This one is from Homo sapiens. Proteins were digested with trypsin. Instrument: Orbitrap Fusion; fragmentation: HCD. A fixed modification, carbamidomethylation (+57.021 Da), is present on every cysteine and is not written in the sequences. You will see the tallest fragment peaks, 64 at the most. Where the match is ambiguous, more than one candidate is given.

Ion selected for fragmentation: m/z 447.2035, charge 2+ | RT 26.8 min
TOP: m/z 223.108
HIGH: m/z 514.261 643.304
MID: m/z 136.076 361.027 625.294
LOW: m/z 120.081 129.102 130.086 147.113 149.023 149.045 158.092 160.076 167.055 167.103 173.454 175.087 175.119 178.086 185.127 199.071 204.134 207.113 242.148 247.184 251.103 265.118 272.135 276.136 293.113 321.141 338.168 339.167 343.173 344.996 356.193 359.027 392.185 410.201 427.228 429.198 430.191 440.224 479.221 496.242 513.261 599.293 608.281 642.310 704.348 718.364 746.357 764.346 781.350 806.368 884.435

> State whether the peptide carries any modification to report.
Yes, the peptide is modified: a heavy SILAC label on R8.

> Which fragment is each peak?
136.076 -> imm. Y; 185.127 -> y1; 223.108 -> a2; 242.148 -> y2; 251.103 -> b2; 265.118 -> int(YE-CO); 293.113 -> int(YE); 339.167 -> y3-NH3; 356.193 -> y3; 410.201 -> y4-NH3; 427.228 -> y4; 514.261 -> y5; 625.294 -> y6-H2O; 643.304 -> y6; 806.368 -> y7

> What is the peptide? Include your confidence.
SYESANGR(+10)
Confidence in the match: confident

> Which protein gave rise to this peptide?
Putative RNA-binding protein Luc7-like 2 (LUC7L2, Q9Y383), residues 370 to 377.

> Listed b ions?
b2.

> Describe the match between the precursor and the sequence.
Since the calculated m/z is 447.2030, the error works out to +1.1 ppm.